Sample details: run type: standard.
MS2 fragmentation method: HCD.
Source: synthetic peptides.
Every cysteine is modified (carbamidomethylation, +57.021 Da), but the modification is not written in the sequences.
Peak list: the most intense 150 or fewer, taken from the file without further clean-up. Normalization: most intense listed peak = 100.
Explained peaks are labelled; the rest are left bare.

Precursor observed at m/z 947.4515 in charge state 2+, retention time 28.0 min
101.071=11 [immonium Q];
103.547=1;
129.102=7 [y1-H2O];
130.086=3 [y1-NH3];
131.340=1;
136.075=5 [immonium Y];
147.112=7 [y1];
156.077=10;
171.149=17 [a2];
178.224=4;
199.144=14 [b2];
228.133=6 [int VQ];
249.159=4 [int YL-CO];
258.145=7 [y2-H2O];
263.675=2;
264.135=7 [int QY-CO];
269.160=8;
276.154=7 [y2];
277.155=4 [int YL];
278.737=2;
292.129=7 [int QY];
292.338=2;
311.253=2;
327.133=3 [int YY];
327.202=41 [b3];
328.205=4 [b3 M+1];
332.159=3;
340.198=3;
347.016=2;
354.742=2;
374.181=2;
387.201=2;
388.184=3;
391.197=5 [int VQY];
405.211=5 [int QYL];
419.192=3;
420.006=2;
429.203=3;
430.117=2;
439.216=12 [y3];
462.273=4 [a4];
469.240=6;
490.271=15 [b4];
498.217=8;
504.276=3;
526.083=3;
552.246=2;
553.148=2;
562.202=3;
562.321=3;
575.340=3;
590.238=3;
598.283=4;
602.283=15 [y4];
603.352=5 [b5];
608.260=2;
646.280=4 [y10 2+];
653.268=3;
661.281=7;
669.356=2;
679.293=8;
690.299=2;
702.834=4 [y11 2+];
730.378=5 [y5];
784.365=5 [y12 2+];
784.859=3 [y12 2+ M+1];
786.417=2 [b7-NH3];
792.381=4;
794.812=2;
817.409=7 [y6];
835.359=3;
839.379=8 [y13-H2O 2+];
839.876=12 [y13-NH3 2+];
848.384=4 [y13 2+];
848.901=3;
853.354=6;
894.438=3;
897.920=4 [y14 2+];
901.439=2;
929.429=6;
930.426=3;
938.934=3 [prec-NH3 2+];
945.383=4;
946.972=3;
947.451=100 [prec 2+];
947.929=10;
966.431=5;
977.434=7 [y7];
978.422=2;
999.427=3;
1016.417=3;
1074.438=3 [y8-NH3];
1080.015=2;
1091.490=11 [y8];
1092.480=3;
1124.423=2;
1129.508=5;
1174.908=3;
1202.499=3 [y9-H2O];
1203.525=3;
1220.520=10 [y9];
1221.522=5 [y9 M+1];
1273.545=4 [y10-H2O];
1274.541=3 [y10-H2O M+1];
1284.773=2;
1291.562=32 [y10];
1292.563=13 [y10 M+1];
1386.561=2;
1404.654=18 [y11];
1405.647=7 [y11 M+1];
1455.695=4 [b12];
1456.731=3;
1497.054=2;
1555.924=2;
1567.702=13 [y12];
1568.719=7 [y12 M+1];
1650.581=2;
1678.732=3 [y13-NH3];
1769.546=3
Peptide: VVQYLAENCSKYYEK (prob. 90%)
Modifications: only the fixed ones; Molecular formula: C85H128N20O27S; Monoisotopic mass: 1892.8979 Da; Mass error: -5.0 ppm; Measured neutral mass: 1892.888 Da